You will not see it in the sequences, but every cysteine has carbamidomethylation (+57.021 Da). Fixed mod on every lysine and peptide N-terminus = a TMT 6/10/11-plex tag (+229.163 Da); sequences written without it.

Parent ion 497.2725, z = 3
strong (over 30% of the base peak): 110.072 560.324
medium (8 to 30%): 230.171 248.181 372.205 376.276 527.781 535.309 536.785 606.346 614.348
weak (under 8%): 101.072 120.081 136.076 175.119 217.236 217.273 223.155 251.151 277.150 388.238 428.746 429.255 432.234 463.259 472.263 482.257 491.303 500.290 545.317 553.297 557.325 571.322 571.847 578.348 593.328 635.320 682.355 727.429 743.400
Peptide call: QAAGGLQAELM(ox)R
Certainty: 90%
Mods: oxidation on M11; Elemental formula: C59[13C]4H109N18[15N]O20S; Calculated mass: 1488.7922 Da; Precursor mass error: +2.4 ppm; Matched intensity: 13%; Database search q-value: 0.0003; Organism: Rattus norvegicus; Precursor neutral mass: 1488.796 Da; Order not shown by the fragments: Q1-G4, A8-M11
Fragment ions: [(175.119, "y_1"), (635.320, "y_5"), (557.325, "b_4"), (614.348, "b_5"), (727.429, "b_6"), (571.322, "y_5-CH4SO"), (101.072, "imm(Q)"), (230.171, "cleaved tag")]

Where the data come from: Organism of origin: Rattus norvegicus. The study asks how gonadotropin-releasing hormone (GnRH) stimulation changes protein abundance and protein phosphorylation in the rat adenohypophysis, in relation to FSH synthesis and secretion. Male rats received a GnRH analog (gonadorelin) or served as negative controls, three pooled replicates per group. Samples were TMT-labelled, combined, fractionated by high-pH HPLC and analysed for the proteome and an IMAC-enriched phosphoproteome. Recorded for this sample: material: adenohypophysis; multiplexed conditions: negative control and GnRH (gonadorelin) treated. The digestion used trypsin. Instrument: Q Exactive HF; fragmentation: HCD.